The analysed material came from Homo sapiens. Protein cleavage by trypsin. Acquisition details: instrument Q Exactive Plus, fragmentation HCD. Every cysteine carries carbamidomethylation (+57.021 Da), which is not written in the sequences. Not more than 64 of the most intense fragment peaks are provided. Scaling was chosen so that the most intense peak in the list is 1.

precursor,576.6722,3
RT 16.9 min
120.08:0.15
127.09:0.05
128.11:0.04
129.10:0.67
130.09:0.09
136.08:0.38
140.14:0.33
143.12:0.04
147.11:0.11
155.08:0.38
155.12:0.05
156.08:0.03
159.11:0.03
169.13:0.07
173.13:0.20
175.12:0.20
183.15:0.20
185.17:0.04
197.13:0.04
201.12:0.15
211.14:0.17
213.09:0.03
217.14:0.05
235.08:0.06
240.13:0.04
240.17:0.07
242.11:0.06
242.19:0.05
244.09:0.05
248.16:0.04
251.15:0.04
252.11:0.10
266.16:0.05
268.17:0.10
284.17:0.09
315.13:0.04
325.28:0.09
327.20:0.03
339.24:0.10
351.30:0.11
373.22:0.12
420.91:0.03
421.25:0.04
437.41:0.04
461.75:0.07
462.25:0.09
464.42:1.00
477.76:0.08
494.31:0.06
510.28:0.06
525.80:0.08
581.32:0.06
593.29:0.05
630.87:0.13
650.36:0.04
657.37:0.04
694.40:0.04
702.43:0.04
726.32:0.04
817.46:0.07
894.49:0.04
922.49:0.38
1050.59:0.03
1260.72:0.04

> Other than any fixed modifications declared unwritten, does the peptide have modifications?
No.

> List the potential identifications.
1. LSPGIPLKPMLAHPTR [confident]

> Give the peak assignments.
- 173.13: a2
- 175.12: y1
- 201.12: b2
- 242.11: internal-SPG
- 268.17: internal-PGI
- 339.24: internal-PLK
- 373.22: y3
- 461.75: y8++
- 510.28: y4
- 525.80: y9++
- 581.32: y5
- 630.87: y11++
- 694.40: y6
- 922.49: y8
- 1050.59: y9
- 1260.72: y11

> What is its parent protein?
DNA ligase 1 (LIG1, P18858), residues 534 to 549.

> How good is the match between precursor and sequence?
We calculate m/z 576.6712, so the error is +1.8 ppm.